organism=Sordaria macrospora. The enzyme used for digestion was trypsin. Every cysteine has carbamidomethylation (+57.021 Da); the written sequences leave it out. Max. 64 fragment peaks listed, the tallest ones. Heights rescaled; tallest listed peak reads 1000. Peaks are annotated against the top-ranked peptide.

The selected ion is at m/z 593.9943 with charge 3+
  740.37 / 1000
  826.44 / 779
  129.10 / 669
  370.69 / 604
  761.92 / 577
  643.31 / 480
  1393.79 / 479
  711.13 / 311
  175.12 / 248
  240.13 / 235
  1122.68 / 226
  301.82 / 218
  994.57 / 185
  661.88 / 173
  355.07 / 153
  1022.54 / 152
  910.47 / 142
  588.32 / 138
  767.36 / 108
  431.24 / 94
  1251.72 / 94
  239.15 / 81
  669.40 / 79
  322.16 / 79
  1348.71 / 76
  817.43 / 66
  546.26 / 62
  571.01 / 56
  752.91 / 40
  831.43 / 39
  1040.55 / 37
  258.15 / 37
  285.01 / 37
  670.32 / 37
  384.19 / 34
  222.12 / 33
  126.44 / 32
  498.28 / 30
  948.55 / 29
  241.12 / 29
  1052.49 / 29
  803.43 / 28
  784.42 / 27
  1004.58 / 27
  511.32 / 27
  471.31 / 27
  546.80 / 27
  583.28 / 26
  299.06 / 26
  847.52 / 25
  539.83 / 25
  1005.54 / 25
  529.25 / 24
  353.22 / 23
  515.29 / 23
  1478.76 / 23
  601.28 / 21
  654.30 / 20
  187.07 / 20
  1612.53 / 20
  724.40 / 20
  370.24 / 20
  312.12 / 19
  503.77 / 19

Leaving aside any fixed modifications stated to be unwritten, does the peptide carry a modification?
No, there is none to report.

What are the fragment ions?
175.12 y1, 471.31 y4, 669.40 y6, 511.32 y9^2+, 1122.68 y10, 1251.72 y11, 661.88 y12^2+, 1393.79 y13, 761.92 y14^2+, 826.44 y15^2+, 258.15 b2, 803.43 b15^2+, 752.91 y14-18^2+, 817.43 y15-18^2+, 240.13 b2-18, 241.12 b2-17, 588.32 precursor-17^3+

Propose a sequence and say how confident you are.
KEEAAETPVRPTPAKR 99%
Probably co-isolated: QKIQDKEGIPPDQQR (3+), giving 431.24 y3, 546.26 y4, 643.31 y5, 740.37 y6, 910.47 y8